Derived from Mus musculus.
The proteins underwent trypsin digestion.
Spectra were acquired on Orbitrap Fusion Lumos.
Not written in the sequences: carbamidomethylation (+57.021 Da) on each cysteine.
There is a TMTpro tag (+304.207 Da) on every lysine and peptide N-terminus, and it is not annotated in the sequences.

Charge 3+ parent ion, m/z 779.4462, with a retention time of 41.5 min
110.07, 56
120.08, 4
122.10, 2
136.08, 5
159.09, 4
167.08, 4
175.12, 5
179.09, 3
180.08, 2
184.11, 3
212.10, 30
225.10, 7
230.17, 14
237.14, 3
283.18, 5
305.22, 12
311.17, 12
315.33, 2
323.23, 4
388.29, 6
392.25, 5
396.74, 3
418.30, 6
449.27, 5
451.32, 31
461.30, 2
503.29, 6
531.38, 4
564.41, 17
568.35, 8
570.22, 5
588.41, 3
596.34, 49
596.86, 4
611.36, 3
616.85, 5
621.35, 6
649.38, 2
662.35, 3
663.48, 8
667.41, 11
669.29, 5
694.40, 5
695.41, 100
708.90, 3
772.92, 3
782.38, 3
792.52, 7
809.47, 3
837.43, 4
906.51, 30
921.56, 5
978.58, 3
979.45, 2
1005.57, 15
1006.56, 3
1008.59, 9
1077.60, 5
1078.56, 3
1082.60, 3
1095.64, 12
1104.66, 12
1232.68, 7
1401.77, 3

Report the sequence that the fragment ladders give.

From precursor m/z 779.4462 and charge 3+, the neutral mass comes to 2335.317 Da.

y ions, from the C-terminus, starting at water plus a proton (19.018):
y1 451.32: +432.30 = K(+304.21)
y2 564.41: +113.09 = L/I
y3 663.48: +99.07 = V
y4 792.52: +129.04 = E
y5 921.56: +129.04 = E
y6 1008.59: +87.03 = S
y7 1095.64: +87.05 = S
y8 1232.68: +137.04 = H
MH+ exceeds the last y ion by 1103.64, corresponding to a stretch that the mass alone does not identify

b ladder (N-terminus first), start = proton (1.007):
b1 392.25: +391.24 = S with the terminal +304.21
b2 449.27: +57.02 = G
b3 596.34: +147.07 = F
b4 695.41: +99.07 = V
b6 906.51: +211.10 = a gap that may be N + P (this step gives no order)
b7 1005.57: +99.06 = V
b8 1104.66: +99.09 = V

These steps get as far as SGFV(211.10 Da)VVHSSEEVLK, leaving the gaps open. I and L are not distinguished.

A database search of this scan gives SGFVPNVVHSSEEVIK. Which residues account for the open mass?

PN weighs 211.096, for the gap of 211.10.
The whole peptide comes to 2335.303 Da, against 2335.317 measured.

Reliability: high
Peak annotations: b4 (695.41), Imm-H (110.07), b3 (596.34), y1 (451.32), b6 (906.51), int PN (212.10), y2 (564.41), b7 (1005.57), y7 (1095.64), int VPN (311.17), b8 (1104.66), cleaved tag (305.22), a4 (667.41), y6 (1008.59), a3 (568.35), y3 (663.48), y8 (1232.68), int HS (225.10), y4 (792.52), b9++ (621.35), y8++ (616.85), b2 (449.27), y5 (921.56), b1 (392.25), b13++ (837.43), Imm-F (120.08), int VH (237.14), b12++ (772.92), int PN-CO (184.11)